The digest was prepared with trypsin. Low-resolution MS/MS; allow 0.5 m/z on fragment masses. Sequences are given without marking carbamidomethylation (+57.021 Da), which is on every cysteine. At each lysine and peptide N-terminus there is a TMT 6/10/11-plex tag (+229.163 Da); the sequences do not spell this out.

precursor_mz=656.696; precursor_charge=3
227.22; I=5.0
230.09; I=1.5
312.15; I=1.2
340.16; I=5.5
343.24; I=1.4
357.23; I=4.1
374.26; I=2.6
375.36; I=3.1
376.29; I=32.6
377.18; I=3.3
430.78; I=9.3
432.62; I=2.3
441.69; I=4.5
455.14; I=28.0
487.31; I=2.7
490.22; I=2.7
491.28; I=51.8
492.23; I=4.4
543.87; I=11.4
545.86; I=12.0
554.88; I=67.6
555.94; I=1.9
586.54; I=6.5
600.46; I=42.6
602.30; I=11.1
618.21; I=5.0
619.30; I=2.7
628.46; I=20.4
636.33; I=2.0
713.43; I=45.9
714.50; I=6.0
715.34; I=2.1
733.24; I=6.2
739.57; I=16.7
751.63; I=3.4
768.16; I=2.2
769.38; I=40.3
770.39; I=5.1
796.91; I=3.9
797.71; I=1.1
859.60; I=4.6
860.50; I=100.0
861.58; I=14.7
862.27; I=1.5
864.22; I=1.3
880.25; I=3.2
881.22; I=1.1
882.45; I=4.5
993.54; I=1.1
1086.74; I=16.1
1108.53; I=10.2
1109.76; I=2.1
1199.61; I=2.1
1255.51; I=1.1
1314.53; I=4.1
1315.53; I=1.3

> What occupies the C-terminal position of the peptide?
Lysine, written K.

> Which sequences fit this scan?
1) EQIIFPEIDYDK (almost certain, 99%)

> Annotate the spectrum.
376.29 y1, 377.18 y1 isotope, 430.78 b5^2+, 441.69 y5^2+, 487.31 b2, 491.28 y2, 492.23 y2 isotope, 543.87 b7^2+, 545.86 y7-18^2+, 554.88 y7^2+, 600.46 b8^2+, 628.46 y8^2+, 636.33 y3-18, 713.43 b4, 714.50 b4 isotope, 739.57 b10^2+, 769.38 y4, 770.39 y4 isotope, 860.50 b5, 861.58 b5 isotope, 882.45 y5, 1086.74 b7, 1108.53 y7, 1199.61 b8

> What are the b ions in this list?
b2, b4, b5, b7, b8 and b10.